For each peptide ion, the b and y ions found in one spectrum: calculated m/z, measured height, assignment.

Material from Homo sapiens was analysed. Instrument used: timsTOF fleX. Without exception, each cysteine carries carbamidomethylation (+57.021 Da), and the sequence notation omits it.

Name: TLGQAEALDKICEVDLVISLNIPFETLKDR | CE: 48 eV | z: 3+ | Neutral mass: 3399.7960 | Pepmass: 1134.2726
764.89/100 b14++
878.94/55 b16++
928.48/63 b17++
1005.54/58 y8+
1118.62/40 y9+
1140.63/77 b11+
1198.64/63 b22++

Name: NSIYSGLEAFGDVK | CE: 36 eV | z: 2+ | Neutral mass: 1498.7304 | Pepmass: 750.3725
765.38/25 y7+
935.45/13 b9+
935.48/39 y9+
1022.52/100 y10+
1082.52/7 b10+
1139.54/13 b11+
1185.58/13 y11+

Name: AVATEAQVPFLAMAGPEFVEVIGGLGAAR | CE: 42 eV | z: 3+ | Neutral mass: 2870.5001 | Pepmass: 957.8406
714.43/46 y8+
736.40/87 y15++
942.54/17 y10+
1014.53/25 b10+
1041.61/33 y11+
1051.56/100 y21++
1127.61/38 b11+
1198.65/38 b12+
1329.69/44 b13+

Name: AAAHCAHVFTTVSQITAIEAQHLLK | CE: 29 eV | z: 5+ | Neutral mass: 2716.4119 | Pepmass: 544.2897
511.21/97 b5+
719.30/97 b7+
951.56/78 y8+
965.44/44 b9+
1022.60/84 y9+
1123.65/100 y10+
1167.54/81 b11+

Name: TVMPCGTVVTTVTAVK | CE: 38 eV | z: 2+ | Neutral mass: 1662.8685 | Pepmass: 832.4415
589.25/36 b5+
719.43/18 y7+
917.57/100 y9+
945.45/15 b9+
1018.61/67 y10+
1075.64/18 y11+

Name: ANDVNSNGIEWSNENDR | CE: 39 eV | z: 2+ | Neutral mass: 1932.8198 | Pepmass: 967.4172
533.23/100 y4+
920.39/24 y7+
1014.45/54 b10+
1049.43/74 y8+
1162.51/90 y9+
1200.53/62 b11+

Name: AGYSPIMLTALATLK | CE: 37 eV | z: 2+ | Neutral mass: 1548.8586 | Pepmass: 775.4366
833.42/55 b8+
934.47/17 b9+
961.58/98 y9+
1005.51/47 b10+
1074.66/65 y10+
1171.71/100 y11+

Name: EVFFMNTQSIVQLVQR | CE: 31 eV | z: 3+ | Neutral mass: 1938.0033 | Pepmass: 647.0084
643.36/56 y11++
855.54/69 y7+
855.95/100 y14++
942.57/72 y8+
997.44/64 b8+
1070.63/79 y9+
1084.48/67 b9+

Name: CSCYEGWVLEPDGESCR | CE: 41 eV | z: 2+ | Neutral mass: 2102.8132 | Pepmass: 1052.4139
723.27/42 y6+
949.37/13 y8+
1042.38/12 b8+
1062.45/14 y9+
1155.46/100 b9+
1161.52/30 y10+

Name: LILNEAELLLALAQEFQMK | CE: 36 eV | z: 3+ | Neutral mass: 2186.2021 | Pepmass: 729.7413
783.42/86 b7+
881.42/82 y7+
994.50/19 y8+
1009.59/40 b9+
1065.54/26 y9+
1122.68/23 b10+
1178.62/100 y10+

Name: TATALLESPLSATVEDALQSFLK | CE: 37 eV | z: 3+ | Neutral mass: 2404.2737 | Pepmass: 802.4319
787.42/28 b8+
853.45/13 y16++
884.47/12 b9+
917.98/31 y17++
921.50/30 y8+
974.52/30 y18++
997.56/13 b10+
1031.06/12 y19++
1050.55/100 y9+
1066.58/42 y20++
1084.59/20 b11+
1149.61/15 y10+
1155.63/13 b12+
1250.66/14 y11+

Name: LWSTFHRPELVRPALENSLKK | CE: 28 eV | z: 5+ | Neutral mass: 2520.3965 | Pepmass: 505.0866
684.42/17 y12++
797.47/97 y14++
928.48/51 b7+
999.58/44 y9+
1067.56/29 b18++
1068.11/100 y18++

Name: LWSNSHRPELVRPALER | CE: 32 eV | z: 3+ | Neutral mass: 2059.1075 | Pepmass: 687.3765
660.35/68 b11++
880.98/100 y15++
881.44/84 b7+
943.51/32 b16++
974.02/84 y16++
1107.53/35 b9+

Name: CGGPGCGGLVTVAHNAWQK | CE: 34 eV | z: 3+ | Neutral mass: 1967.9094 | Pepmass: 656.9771
646.21/58 b7+
646.33/22 y5+
662.30/59 b14++
847.88/84 b17++
854.43/100 y7+
876.44/59 y17++
904.95/56 y18++
915.38/24 b10+
953.50/39 y8+
1016.43/10 b11+
1054.54/10 y9+
1153.61/10 y10+
1323.72/11 y12+